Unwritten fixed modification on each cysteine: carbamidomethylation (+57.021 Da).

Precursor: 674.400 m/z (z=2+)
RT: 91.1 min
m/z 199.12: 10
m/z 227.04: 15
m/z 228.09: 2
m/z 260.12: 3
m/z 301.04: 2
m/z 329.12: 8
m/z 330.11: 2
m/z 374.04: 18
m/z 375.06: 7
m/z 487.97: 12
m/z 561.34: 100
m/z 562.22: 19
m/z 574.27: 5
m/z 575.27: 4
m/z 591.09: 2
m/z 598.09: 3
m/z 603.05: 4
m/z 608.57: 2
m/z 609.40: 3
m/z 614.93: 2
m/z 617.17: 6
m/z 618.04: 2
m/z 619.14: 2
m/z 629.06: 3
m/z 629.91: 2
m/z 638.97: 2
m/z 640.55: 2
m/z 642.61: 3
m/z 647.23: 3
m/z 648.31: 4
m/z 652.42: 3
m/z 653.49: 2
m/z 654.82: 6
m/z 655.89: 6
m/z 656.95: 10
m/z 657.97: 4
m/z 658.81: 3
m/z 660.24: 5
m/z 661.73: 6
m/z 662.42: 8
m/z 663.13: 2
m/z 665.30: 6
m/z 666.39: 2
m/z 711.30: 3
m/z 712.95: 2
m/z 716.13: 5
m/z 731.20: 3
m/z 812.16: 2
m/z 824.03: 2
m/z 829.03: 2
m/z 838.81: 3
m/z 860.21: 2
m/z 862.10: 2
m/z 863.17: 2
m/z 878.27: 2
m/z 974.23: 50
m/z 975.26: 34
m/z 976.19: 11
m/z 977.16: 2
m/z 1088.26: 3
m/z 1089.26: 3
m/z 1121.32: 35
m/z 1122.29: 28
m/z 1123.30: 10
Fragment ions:
y2 260.12
y3 375.06
y5 617.17
y8 974.23
y9 1121.32
y9++ 561.34
b2 227.04
b3 374.04
b6 731.20
a2 199.12
y4 or y8++ 487.97
prec-H2O++ 665.30
y5 isotope 618.04
y8 isotope 975.26
y9 isotope 1122.29
Peptide: LIFPFLELDIK - uncertain or LIFPFLELDLK - uncertain
Precursor neutral mass: 1346.785 Da

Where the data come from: Protease for the digest: trypsin. Fragmentation was carried out by CID. Low-resolution MS/MS; allow 0.5 m/z on fragment masses.